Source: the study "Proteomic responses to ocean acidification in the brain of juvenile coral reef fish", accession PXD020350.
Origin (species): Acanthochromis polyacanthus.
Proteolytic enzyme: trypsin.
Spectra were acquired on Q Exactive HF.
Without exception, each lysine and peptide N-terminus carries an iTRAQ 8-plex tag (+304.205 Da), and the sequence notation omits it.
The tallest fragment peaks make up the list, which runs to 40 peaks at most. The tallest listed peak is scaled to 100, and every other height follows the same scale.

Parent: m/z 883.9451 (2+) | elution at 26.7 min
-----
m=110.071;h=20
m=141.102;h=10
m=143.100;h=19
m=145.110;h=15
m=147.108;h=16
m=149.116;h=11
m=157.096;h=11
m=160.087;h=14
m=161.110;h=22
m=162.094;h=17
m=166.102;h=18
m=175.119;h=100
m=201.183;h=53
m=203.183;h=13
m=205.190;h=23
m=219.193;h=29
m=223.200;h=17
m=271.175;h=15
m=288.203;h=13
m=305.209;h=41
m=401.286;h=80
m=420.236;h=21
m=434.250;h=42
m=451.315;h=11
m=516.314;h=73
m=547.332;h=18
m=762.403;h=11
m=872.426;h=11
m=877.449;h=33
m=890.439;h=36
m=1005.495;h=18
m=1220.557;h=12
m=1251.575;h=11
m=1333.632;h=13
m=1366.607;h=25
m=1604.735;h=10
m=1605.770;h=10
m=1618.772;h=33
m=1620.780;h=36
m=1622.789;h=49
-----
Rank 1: ELSQDQMDDILR, 99%
Modifications: only the fixed ones | Precursor error: -3.8 ppm | Share of listed intensity explained: 47% | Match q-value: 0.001 | Organism: Acanthochromis polyacanthus | Neutral mass: 1765.876 Da | Stretches of unproven order: S3-D5, Q6-D8
Assignments:
m/z 175.119: y1
m/z 271.175: y2-NH3
m/z 288.203: y2
m/z 401.286: y3
m/z 434.250: b1
m/z 516.314: y4
m/z 547.332: b2
m/z 872.426: y7-H2O
m/z 877.449: b5
m/z 890.439: y7
m/z 1220.557: y10
m/z 1251.575: b8
m/z 1333.632: y11
m/z 1366.607: b9